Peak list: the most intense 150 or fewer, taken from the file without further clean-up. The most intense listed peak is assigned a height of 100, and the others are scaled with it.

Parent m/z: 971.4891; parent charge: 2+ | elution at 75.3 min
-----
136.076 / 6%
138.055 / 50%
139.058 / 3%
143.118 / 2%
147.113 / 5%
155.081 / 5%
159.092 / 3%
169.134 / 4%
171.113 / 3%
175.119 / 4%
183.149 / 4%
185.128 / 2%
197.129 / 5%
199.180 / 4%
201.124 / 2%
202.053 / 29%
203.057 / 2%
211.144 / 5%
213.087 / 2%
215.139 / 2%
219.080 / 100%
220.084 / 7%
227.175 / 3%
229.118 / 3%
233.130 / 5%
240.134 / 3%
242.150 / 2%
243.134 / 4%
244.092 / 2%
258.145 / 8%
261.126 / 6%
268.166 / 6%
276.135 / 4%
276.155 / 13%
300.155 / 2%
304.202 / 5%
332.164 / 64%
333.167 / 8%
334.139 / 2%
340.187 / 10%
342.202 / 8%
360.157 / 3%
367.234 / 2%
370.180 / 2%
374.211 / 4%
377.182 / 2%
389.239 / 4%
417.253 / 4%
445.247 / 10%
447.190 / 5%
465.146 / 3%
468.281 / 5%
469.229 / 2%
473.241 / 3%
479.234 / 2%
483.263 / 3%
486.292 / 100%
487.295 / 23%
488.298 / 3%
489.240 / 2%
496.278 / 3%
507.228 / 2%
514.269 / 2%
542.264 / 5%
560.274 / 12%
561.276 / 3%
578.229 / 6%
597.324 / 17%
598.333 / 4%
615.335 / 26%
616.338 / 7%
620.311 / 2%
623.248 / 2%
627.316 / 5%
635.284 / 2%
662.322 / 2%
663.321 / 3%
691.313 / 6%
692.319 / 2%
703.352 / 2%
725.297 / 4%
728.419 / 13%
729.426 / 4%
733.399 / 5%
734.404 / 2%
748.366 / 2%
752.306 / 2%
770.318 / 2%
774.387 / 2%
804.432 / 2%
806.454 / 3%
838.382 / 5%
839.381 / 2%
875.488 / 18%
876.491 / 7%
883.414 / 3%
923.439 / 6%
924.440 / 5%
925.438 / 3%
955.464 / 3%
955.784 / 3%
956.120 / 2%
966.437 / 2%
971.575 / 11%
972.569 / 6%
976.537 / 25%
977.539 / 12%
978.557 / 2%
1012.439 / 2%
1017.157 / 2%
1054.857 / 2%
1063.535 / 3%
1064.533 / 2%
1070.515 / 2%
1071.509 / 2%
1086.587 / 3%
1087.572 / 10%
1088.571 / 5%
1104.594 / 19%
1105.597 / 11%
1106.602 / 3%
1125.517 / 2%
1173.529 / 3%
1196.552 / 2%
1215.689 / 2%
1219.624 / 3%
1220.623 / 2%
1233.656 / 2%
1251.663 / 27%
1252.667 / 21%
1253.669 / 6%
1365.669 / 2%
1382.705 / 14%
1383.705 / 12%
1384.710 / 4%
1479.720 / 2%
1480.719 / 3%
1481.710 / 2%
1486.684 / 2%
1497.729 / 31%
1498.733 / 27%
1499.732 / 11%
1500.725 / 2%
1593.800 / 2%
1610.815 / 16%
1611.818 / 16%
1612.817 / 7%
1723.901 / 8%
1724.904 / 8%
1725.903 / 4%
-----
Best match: AM(ox)ILDMFQTFIEPLEK
P(correct): 0.99
Theoretical neutral mass: 1940.9628 Da; Precursor error: +0.5 ppm; Bond coverage: 14 of 15; Order taken from the database: A1-M2
Peak identities: 486.292 y4; 219.080 b2; 332.164 b3; 1497.729 y12; 1251.663 y10; 1498.733 y12 iso1; 615.335 y5; 976.537 y8; 487.295 y4 iso1; 1252.667 y10 iso1; 1104.594 y9; 875.488 y7; 597.324 y5-18; 1610.815 y13; 1611.818 y13 iso1; 1382.705 y11; 728.419 y6; 276.155 y2; 977.539 y8 iso1; 1383.705 y11 iso1; 560.274 b5; 1499.732 y12 iso2; 1105.597 y9 iso1; 445.247 b4; 340.187 int IEP; 1087.572 y9-17; 1724.904 y14 iso1; 342.202 int ILD; 333.167 b3 iso1; 1723.901 y14; 258.145 y2-18; 220.084 b2 iso1; 876.491 y7 iso1; 1612.817 y13 iso2; 616.338 y5 iso1; 1253.669 y10 iso2; 691.313 b6; 268.166 b3-64; 261.126 int M(ox)I; 1088.571 y9-17 iso1; 233.130 int M(ox)I-28; 155.081 b2-64; 211.144 int PL; 147.113 y1; 542.264 b5-18; 468.281 y4-18; 627.316 b6-64; 838.382 b7; 374.211 int M(ox)IL; 729.426 y6 iso1; 199.180 int IL-28; 1725.903 y14 iso2; 183.149 int PL-28; 417.253 a4; 598.333 y5-18 iso1; 1384.710 y11 iso2; 389.239 y3; 243.134 int IE; 276.135 int FQ; 360.157 int LDM; 1480.719 y12-18 iso1; 488.298 y4 iso2; 1086.587 y9-18; 663.321 a6; 561.276 b5 iso1; 229.118 int LD; 227.175 int IL; 496.278 b5-64; 1106.602 y9 iso2; 473.241 int ILDM; 774.387 b7-64; 201.124 int LD-28; 966.437 b8; 692.319 b6 iso1; 489.240 int M(ox)ILD; 1479.720 y12-18; 839.381 b7 iso1; 1365.669 y11-17; 1481.710 y12-18 iso2; 469.229 int EPLE; 215.139 int IE-28; 1500.725 y12 iso3; 377.182 int FQT; 507.228 int LDMF; 1593.800 y13-17; 1233.656 y10-18; 1196.552 b10-18

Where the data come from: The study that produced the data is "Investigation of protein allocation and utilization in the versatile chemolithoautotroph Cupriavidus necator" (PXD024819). Sample species: Cupriavidus necator H16. Sample conditions: strain: H16 (DSM 428); genome: GCA_000009285.2; material: whole cells; setting: chemostat steady state; medium: minimal medium, ammonium limitation (fructose carbon source); dilution rate: 0.25 per hour. Enzyme: trypsin. Setup: Q Exactive HF, HCD.